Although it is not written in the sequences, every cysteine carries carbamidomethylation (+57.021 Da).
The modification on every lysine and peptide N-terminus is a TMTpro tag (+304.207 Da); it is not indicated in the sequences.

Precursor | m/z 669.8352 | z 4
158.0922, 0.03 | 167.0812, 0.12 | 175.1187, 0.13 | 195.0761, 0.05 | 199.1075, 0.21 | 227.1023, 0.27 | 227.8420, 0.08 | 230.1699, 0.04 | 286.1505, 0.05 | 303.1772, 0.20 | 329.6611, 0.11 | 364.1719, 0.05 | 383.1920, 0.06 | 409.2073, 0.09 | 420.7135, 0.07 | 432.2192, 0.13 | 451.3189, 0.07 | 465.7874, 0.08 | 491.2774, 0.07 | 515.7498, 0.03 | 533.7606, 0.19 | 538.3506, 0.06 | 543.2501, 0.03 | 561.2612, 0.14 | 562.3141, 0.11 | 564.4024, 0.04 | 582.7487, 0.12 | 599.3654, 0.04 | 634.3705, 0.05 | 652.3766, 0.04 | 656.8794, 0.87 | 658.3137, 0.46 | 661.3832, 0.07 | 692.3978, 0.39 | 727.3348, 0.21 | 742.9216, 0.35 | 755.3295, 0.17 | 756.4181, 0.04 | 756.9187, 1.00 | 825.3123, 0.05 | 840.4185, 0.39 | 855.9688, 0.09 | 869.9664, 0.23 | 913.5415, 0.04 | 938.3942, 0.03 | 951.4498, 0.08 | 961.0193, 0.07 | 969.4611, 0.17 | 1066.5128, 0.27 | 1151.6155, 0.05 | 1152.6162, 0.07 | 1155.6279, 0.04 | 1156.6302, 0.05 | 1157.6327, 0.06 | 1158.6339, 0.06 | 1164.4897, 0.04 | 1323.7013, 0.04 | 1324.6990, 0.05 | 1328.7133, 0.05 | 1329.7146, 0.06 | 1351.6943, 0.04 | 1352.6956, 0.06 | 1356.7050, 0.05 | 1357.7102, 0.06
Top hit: GEAVLRPGLDAEPELS[+79.9663]PEEQR
Assignment confidence: high, 99%
Mods: phosphorylation on S16
Calculated mass: 2675.3128 Da
Mass error: -0.4 ppm
Matched intensity: 75%
Protein: Protein cholesin (CHLSN, Q9BRJ6)
Position in protein: 44-64
Organism: Homo sapiens
Order taken from the database: G1-E2, L5-R6, P7-L9, P13-E14
What each peak is: 158.0922 [y1-17], 175.1187 [y1], 199.1075 [int. EP-28], 227.1023 [int. EP], 286.1505 [y2-17], 303.1772 [y2], 329.6611 [y5^2], 364.1719 [y6-98^2], 383.1920 [int. PGLD], 420.7135 [y7-98^2], 432.2192 [y3], 465.7874 [b6^2], 491.2774 [b2], 533.7606 [y9-98^2], 543.2501 [y4-18], 561.2612 [y4], 562.3141 [b3], 582.7487 [y9^2], 599.3654 [b9^2], 656.8794 [b10^2], 658.3137 [y5], 661.3832 [b4], 692.3978 [b11^2], 727.3348 [y6-98], 756.9187 [b12^2], 825.3123 [y6], 840.4185 [y7-98], 869.9664 [b14^2], 913.5415 [b6-17], 938.3942 [y7], 961.0193 [b16-98^2], 969.4611 [y8-98], 1066.5128 [y9-98], 1164.4897 [y9]

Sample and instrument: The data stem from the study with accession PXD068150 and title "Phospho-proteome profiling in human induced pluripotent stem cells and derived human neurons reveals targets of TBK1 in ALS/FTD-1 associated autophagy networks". In terms of species, the sample is from Homo sapiens. The sample: method: TMTpro 18-plex, Orbitrap HCD MS2. Protein cleavage by trypsin. Peptides were fragmented with HCD.